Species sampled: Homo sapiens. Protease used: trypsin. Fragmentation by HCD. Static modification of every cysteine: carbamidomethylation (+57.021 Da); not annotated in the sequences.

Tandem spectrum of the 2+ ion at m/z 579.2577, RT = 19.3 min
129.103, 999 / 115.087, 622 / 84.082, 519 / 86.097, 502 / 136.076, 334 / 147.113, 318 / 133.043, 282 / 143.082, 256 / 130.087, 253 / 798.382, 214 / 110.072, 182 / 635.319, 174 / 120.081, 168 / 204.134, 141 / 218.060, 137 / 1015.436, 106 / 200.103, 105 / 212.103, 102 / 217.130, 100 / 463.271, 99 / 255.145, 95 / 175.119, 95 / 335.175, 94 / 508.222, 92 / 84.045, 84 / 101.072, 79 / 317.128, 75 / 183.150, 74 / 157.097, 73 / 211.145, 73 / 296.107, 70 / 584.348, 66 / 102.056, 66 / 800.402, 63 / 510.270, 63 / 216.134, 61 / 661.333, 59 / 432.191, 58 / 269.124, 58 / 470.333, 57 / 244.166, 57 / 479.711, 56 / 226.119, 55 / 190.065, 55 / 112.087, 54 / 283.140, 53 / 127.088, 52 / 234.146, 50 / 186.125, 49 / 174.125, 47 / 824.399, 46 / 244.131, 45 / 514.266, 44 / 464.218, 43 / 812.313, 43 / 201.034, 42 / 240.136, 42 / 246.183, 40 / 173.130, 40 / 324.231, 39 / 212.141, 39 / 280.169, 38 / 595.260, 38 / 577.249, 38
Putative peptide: [Carbamyl]-VGCYGDKMGK
Reliability: confident
Modified residues: carbamylation on the N-terminus
Chemical formula: C47H76N14O16S2
Theoretical neutral mass: 1156.5005 Da
Error: +0.3 ppm
Bond coverage: 8 of 9
Source protein: Versican core protein (VCAN, P13611)
Species: Homo sapiens
Precursor neutral mass: 1156.501 Da
Peak labels:
m/z 84.082: immonium K-NH3
m/z 115.087: a1
m/z 129.103: y1-H2O
m/z 130.087: y1-NH3
m/z 133.043: immonium C(cam)
m/z 136.076: immonium Y
m/z 143.082: b1
m/z 147.113: y1
m/z 186.125: y2-H2O
m/z 200.103: b2
m/z 204.134: y2
m/z 335.175: y3
m/z 432.191: int. GDKM
m/z 463.271: y4
m/z 464.218: int. YGDK
m/z 479.711: y8(2+)
m/z 508.222: y9(2+)
m/z 635.319: y6
m/z 798.382: y7
m/z 1015.436: y9